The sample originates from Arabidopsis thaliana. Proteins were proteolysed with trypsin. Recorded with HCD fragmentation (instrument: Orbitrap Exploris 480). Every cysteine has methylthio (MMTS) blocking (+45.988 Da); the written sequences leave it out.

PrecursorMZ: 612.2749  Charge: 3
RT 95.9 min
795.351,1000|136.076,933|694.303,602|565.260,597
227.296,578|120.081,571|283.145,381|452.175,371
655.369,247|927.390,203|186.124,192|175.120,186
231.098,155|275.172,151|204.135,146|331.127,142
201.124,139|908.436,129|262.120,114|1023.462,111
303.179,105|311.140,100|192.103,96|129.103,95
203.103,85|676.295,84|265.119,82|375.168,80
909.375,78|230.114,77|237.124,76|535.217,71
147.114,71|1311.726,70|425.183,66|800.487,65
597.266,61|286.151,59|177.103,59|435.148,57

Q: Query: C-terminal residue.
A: R (arginine).

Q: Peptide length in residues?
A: It contains 16 residues.

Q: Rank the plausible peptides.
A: {"YTQGFSGADITEICQR": "99%"}

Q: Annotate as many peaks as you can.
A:
ion	m/z
y6	795.351
immonium Y	136.076
y5	694.303
y4	565.260
immonium F	120.081
y3	452.175
b9	927.390
y1	175.120
internal-TE	231.098
internal-SGAD	331.127
y7	908.436
y8	1023.462
y2	303.179
internal-TE-CO	203.103
y5-H2O	676.295
b2	265.119
b3-H2O	375.168
b9-H2O	909.375
internal-TQ	230.114
a2	237.124
b5	597.266
y2-NH3	286.151
y3-NH3	435.148

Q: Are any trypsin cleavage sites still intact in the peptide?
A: Missed cleavages: none.

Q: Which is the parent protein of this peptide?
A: Cell division control protein 48 homolog A (CDC48A, P54609), residues 682 to 697 (not unique: other genes encoding it, 7).